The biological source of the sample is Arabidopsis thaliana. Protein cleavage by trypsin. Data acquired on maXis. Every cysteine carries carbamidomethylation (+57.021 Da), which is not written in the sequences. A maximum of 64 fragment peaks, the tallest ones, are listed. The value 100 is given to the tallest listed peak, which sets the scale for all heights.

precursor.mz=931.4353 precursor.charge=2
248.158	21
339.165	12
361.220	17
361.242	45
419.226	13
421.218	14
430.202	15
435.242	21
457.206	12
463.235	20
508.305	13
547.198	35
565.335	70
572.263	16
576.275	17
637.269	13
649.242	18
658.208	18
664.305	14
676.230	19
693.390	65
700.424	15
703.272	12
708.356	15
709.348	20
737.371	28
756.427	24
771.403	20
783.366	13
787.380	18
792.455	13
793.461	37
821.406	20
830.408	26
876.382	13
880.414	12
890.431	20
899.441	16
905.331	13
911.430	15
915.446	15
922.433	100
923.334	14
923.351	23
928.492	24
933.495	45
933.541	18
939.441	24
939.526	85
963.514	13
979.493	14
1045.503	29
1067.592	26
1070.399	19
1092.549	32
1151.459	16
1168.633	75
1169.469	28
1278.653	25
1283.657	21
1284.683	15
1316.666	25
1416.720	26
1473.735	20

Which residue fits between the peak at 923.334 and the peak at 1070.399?
Gap: 147.065 | Match: phenylalanine (F) | Residue mass: 147.068

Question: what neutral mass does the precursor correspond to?
In daltons, 1860.856, from (m/z − 1.00728) × 2.

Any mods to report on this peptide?
Yes, list oxidation on M7.

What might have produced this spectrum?
SDADGTM[+15.9949]TQFVQGFITK
Estimated confidence: confident, 99%

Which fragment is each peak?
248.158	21 y2
339.165	12 unassigned
361.220	17 unassigned
361.242	45 y3
419.226	13 int GFIT
421.218	14 unassigned
430.202	15 unassigned
435.242	21 unassigned
457.206	12 unassigned
463.235	20 unassigned
508.305	13 y4
547.198	35 b6
565.335	70 y5
572.263	16 unassigned
576.275	17 unassigned
637.269	13 unassigned
649.242	18 unassigned
658.208	18 unassigned
664.305	14 unassigned
676.230	19 b7-H2O
693.390	65 y6
700.424	15 unassigned
703.272	12 unassigned
708.356	15 unassigned
709.348	20 unassigned
737.371	28 y13++
756.427	24 unassigned
771.403	20 unassigned
783.366	13 unassigned
787.380	18 unassigned
792.455	13 y7
793.461	37 unassigned
821.406	20 y15-H2O++
830.408	26 y15++
876.382	13 unassigned
880.414	12 unassigned
890.431	20 unassigned
899.441	16 unassigned
905.331	13 b9-H2O
911.430	15 unassigned
915.446	15 unassigned
922.433	100 prec-H2O++
923.334	14 b9
923.351	23 unassigned
928.492	24 unassigned
933.495	45 unassigned
933.541	18 unassigned
939.441	24 unassigned
939.526	85 y8
963.514	13 unassigned
979.493	14 unassigned
1045.503	29 unassigned
1067.592	26 y9
1070.399	19 b10
1092.549	32 unassigned
1151.459	16 b11-H2O
1168.633	75 y10
1169.469	28 b11
1278.653	25 unassigned
1283.657	21 unassigned
1284.683	15 unassigned
1316.666	25 unassigned
1416.720	26 y12
1473.735	20 y13

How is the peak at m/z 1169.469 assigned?
The signal at m/z 1169.469 corresponds to b11, namely the first 11 residues (SDADGTMTQFV), charge 1+.

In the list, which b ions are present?
b6, b9, b10 and b11.